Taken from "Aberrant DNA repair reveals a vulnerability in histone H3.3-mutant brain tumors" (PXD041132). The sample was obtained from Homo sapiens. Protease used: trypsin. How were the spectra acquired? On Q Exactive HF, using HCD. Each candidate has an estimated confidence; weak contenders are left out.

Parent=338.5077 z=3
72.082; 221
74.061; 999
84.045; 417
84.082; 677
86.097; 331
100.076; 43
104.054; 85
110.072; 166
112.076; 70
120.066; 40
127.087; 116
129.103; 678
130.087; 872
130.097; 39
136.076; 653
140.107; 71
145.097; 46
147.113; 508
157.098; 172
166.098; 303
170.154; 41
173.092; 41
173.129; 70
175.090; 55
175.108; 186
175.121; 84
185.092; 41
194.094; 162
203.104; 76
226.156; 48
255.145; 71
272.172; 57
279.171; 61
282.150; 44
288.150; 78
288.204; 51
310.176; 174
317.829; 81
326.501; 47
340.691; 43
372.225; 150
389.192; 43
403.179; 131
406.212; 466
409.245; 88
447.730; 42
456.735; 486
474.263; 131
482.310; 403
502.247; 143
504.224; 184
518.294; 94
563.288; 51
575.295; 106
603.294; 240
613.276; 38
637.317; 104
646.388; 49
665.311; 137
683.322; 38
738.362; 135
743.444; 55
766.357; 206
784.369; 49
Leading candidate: TTMRDVYK
Probability correct: 0.99
Modified residues: none
Calculated mass: 1012.5012 Da
Precursor error: +0.1 ppm
Share of listed intensity explained: 59%
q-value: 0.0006
Protein: Rab GDP dissociation inhibitor beta (GDI2, P50395)
Residues: 166-173
Organism: Homo sapiens
Neutral mass: 1012.501 Da
Order not fixed by the main ion series: R4-D5
Peak assignments: y1 (147.113); y1²⁺ (74.061); y2 (310.176); y3 (409.245); y5²⁺ (340.691); y6²⁺ (406.212); y7²⁺ (456.735); b2 (203.104); y1-H2O (129.103); y1-NH3 (130.087); y7-H2O²⁺ (447.730); b2-H2O (185.092); a2 (175.108); MR internal (288.150); MRD internal (403.179); MRDV internal (502.247); TMRD internal (504.224); immonium V (72.082); immonium K-NH3 (84.082); immonium M (104.054); immonium Y (136.076)